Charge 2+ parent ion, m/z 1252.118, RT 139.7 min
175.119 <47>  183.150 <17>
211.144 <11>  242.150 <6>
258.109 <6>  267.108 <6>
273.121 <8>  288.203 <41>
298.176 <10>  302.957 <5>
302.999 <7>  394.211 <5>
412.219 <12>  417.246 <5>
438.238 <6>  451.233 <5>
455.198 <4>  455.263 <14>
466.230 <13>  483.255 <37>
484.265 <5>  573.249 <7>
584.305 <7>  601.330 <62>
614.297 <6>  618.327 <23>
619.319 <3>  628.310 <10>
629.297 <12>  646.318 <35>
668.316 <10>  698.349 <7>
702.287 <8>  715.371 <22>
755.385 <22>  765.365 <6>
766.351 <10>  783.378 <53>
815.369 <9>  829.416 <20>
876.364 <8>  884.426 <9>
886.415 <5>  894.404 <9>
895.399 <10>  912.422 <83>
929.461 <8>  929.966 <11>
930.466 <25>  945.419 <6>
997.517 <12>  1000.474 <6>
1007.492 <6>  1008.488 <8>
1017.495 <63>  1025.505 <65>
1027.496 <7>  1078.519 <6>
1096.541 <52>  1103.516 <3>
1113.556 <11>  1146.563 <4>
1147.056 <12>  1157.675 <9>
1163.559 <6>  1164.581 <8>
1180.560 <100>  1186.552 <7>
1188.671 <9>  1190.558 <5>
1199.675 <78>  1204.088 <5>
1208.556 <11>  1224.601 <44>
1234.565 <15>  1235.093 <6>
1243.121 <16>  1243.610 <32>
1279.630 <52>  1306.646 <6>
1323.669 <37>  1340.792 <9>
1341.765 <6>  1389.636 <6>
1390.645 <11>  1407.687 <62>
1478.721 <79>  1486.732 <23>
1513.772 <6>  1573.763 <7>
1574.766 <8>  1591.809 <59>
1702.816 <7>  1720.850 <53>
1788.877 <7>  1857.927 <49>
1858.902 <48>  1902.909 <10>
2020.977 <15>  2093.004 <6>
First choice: PLSNAYHELAQVYSTNNPSELR
Confidence in the match: 0.95
Could also be: none found
Molecular formula: C109H167N31O37
Calculated mass: 2502.2139 Da
Precursor neutral mass: 2502.221 Da
Order not shown by the fragments: P1-L2
Identified fragments:
y1 +R	175.119
y2 +L	288.203
y3 +E	417.246
y5 +PS	601.330
y6 +N	715.371
y7 +N	829.416
y8 +T	930.466
y9 +S	1017.495
y10 +Y	1180.560
y11 +V	1279.630
y12 +Q	1407.687
y13 +A	1478.721
y14 +L	1591.809
y15 +E	1720.850
y16++ +H	929.461
y17 +Y	2020.977
y20++ +SNA	1147.056
b2 +PL	211.144
b3 +S	298.176
b4 +N	412.219
b5 +A	483.255
b6 +Y	646.318
b7 +H	783.378
b8 +E	912.422
b9 +L	1025.505
b10 +A	1096.541
b11 +Q	1224.601
b12 +V	1323.669
b13 +Y	1486.732
b14 +S	1573.763
b17 +TNN	1902.909
b18++ +P	1000.474
y5-NH3	584.305
y6-NH3	698.349
b4-H2O	394.211
b5-NH3	466.230
b6-H2O	628.310
b6-NH3	629.297
b7-H2O	765.365
b7-NH3	766.351
b8-H2O	894.404
b8-NH3	895.399
b9-H2O	1007.492
b9-NH3	1008.488
b12-NH3	1306.646
b16-NH3++	886.415
a2	183.150
a5	455.263
a6	618.327
a7	755.385
a8	884.426
a9	997.517
p-NH3++	1243.610
int. HE	267.108
int. SNA	273.121
int. HELA	451.233
y16++ M+1	929.966
b14 M+1	1574.766

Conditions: The sample comes from Homo sapiens. Recorded for this sample: material: cell line; strain: OVCAR5. Peptides were generated by digestion with trypsin. Dissociation method: HCD.